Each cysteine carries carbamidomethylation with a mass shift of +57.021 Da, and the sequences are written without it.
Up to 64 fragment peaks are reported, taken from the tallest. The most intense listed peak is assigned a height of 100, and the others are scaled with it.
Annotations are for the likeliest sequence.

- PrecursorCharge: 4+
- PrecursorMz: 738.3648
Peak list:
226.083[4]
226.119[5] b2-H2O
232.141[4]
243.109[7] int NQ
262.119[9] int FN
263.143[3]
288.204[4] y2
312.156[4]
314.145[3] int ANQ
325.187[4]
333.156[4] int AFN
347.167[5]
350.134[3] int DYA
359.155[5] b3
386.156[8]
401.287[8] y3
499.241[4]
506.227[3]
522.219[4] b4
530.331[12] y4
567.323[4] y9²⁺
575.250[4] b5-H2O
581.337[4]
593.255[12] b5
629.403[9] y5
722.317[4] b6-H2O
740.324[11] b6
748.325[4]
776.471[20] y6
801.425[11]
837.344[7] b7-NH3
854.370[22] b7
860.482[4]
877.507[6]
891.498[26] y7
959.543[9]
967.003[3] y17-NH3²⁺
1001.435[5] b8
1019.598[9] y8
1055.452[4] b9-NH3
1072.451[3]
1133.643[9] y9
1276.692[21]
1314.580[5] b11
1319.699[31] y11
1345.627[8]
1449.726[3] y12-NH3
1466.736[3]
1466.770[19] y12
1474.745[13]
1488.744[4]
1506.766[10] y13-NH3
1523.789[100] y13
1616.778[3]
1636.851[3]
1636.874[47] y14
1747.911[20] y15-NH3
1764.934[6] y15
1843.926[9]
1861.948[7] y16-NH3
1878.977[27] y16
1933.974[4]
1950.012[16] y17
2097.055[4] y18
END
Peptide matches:
#1 DKDYAFNFANQLGFGENKDFVELLR	0.99
Formula: C135H196N34O41 | Bond coverage: 20 of 24 | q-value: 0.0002 | Protein match: Citrate synthase (SMACR_02401, A0A8S8ZFM5) | Measured neutral mass: 2949.430 Da | Residues whose order the peaks leave open: D1-D3, G15-E16, L24-R25

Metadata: Material from Sordaria macrospora was analysed. Conditions of this sample: material: mycelium; medium: Sordaria Westergaard's medium with 50 nM biotin and 40 mg/L arginine; time: 4 days growth; treatment: biotin boost 10 µM, 30 min; extract: biotin affinity purification (Strep-Tactin). The sample was digested using trypsin. Source instrument: Q Exactive HF. Processing: isotope clusters collapsed and converted to charge 1; other peaks left as measured.